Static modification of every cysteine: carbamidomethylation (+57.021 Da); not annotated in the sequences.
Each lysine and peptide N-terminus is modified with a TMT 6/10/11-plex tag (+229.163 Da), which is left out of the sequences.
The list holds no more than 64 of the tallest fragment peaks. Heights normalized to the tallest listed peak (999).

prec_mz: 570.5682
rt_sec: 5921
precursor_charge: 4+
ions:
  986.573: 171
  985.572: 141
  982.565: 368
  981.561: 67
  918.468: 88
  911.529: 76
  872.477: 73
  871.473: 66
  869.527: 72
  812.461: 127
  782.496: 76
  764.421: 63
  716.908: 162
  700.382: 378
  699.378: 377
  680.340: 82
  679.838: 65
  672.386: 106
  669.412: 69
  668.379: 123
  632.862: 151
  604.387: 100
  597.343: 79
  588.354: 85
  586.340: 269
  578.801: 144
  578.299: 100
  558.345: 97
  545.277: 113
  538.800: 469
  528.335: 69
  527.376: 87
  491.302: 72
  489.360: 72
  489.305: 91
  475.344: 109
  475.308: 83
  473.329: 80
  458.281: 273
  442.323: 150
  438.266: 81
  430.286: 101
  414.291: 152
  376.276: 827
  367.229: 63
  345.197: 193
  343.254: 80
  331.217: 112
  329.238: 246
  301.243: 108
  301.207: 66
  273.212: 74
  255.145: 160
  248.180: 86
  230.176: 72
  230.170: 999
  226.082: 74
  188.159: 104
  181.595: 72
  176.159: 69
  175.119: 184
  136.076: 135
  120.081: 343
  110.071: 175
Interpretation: DIQNFPAATDEKDK
ID confidence: 0.99
Also possible: none found
Chemical formula: C92[13C]12H166N21[15N]3O32 | Mass error: +1.0 ppm | Explained intensity: 43% | Bonds covered: 11 of 13 | Neutral mass: 2278.244 Da
Marked peaks:
imm. F: 120.081
intact tag: 230.170
b1: 345.197
y1: 376.276
a2: 430.286
b2: 458.281
y4++: 489.305
y2: 491.302
a3: 558.345
b3: 586.340
y6++: 597.343
y7++: 632.862
y8++: 668.379
a4: 672.386
b4: 700.382
y9++: 716.908

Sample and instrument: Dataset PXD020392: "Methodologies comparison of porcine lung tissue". Sample organism: Sus scrofa domesticus. enzyme=trypsin. Peptides were fragmented with HCD and the spectra were recorded on Orbitrap Fusion Lumos.